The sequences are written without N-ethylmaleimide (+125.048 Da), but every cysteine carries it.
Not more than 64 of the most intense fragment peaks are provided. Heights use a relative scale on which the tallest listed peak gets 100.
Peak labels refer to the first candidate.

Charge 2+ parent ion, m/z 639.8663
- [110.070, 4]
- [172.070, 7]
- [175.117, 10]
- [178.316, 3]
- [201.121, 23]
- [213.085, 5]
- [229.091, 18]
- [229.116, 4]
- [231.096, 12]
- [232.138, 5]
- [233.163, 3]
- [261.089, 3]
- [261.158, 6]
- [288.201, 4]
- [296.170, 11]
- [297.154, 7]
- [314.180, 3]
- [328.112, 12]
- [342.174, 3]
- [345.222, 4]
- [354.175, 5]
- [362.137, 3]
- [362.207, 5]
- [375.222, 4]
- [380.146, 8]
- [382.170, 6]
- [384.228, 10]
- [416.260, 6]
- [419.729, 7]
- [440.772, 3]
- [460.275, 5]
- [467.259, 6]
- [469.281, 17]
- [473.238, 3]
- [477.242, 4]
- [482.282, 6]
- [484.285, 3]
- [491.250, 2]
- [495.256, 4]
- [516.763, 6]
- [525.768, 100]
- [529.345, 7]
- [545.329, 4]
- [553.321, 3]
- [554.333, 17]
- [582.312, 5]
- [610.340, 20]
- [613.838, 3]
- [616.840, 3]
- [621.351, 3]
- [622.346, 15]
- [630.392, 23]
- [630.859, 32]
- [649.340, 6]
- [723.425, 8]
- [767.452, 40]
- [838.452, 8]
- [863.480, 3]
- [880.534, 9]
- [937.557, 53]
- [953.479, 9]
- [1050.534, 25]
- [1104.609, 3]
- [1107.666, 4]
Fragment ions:
175.117,y1 +R
288.201,y2 +L
416.260,y3 +Q
529.345,y4 +L
630.392,y5 +T
767.452,y6 +H
384.228,y6^2+
880.534,y7 +L
440.772,y7^2+
937.557,y8 +G
469.281,y8^2+
1107.666,y10 +GI
554.333,y10^2+
172.070,b2 +GN
229.091,b3 +G
342.174,b4 +I
649.340,b7 +GLH
863.480,b9 +TL
1104.609,b11 +QL
375.222,y6-H2O^2+
460.275,y8-H2O^2+
545.329,y10-H2O^2+
382.170,b5-NH3
495.256,b6-NH3
314.180,a4
630.859,parent-H2O^2+
110.070,immonium H
First choice: GNGIGLHTLQLR - very strong
Modifications: none
Chemical formula: C55H95N19O16
Error: -1.9 ppm
Bond coverage: 10 of 11
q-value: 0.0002
Residues whose order the peaks leave open: G1-N2

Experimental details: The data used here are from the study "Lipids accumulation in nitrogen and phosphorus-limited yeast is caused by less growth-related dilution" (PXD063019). Species in the dataset: Yarrowia lipolytica and Rhodotorula toruloides. Experimental condition: strain: IFO0880; material: cells; method: label-free data-dependent acquisition, Orbitrap Fusion Lumos. For digestion, trypsin was used. The data were collected using HCD fragmentation.